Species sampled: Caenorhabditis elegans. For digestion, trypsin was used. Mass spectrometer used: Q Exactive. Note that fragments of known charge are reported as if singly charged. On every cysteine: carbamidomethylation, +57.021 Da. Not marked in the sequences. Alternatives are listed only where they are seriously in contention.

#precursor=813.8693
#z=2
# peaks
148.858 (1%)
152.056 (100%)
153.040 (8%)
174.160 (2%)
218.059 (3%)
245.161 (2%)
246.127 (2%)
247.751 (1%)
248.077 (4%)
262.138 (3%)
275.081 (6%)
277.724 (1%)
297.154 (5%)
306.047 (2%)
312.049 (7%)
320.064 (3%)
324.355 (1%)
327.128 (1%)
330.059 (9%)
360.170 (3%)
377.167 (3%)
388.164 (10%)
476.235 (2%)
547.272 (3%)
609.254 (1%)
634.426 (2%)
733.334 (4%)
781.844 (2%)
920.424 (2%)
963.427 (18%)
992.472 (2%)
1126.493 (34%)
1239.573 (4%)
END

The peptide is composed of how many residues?
The peptide has 15 residues.

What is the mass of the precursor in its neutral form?
The value is 1625.724 Da, the product of (m/z − 1.00728) and 2.

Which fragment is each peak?
262.14 is y2, 275.08 is int. GGC, 360.17 is a4, 377.17 is y3, 388.16 is b4, 476.24 is y4, 547.27 is y5, 733.33 is y7, 963.43 is y9, 1126.49 is y10, 1239.57 is y11

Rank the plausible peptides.
LGGCIYTEADAVDDK (secure, 99%)

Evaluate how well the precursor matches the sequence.
theoretical_mz=813.8694; error=-0.2 ppm.